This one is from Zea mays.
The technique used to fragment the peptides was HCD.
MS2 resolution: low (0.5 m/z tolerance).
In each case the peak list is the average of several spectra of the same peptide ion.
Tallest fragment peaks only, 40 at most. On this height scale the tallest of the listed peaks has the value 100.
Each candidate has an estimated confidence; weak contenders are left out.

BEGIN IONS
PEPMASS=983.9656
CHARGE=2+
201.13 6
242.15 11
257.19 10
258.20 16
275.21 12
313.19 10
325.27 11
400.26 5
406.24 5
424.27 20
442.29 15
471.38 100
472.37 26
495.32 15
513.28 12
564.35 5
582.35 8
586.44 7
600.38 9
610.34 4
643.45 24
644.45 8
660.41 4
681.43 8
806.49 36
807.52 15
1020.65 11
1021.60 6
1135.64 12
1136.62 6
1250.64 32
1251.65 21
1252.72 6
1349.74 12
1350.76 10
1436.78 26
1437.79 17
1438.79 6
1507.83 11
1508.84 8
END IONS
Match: EATGTASVDDTIYGDPVQK
How sure: high
Mods: none
Chemical formula: C83H131N21O34
Matched intensity: 80%
Bonds covered: 12 of 18
Stretches of unproven order: E1-A2, T3-T5, T11-I12, P16-V17, Q18-K19
Interpreted peaks:
201.13 → b2
257.19 → y2-18
258.20 → y2-17
275.21 → y2
442.29 → b5-18
471.38 → y4
472.37 → y4 isotope
513.28 → b6-18
586.44 → y5
600.38 → b7-18
643.45 → y6
644.45 → y6 isotope
806.49 → y7
807.52 → y7 isotope
1020.65 → y9
1021.60 → y9 isotope
1135.64 → y10
1136.62 → y10 isotope
1250.64 → y11
1251.65 → y11 isotope
1349.74 → y12
1350.76 → y12 isotope
1436.78 → y13
1437.79 → y13 isotope
1507.83 → y14
1508.84 → y14 isotope